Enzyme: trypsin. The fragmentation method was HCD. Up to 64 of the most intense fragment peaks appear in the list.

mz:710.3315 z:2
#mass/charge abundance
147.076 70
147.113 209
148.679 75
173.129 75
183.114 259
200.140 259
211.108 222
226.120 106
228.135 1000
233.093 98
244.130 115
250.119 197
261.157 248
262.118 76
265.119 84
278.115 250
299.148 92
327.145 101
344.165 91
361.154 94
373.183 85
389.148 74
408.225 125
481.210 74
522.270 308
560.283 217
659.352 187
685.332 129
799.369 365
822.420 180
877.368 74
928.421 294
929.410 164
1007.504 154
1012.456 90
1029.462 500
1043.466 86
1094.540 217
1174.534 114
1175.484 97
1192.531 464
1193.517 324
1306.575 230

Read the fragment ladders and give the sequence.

Converting the precursor at m/z 710.3315 (2+) to neutral mass gives 1418.648 Da.

y series from the C-terminal end, starting value H2O + H+ (19.018):
y1 147.113: +128.095 = K
y2 261.157: +114.044 = N
y3 408.225: +147.068 = F
y4 522.270: +114.045 = N
y5 685.332: +163.062 = Y
y6 799.369: +114.037 = N
y7 928.421: +129.052 = E
y8 1029.462: +101.041 = T
y9 1192.531: +163.069 = Y
y10 1306.575: +114.044 = N
Last y -> MH+ (whole peptide): 113.08 = L/I

Record: peptide INYTENYNFNK, matched; mass 1418.647 Da, calculated. The masses do not tell L from I, so that choice is not read from the ladders.

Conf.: 99%
Annotation: 147.113 y1; 261.157 y2; 408.225 y3; 522.270 y4; 685.332 y5; 799.369 y6; 928.421 y7; 1029.462 y8; 1192.531 y9; 1306.575 y10; 228.135 b2; 244.130 y2-NH3; 211.108 b2-NH3; 200.140 a2; 250.119 internal NY-CO; 262.118 internal NF; 265.119 internal YT; 278.115 internal NY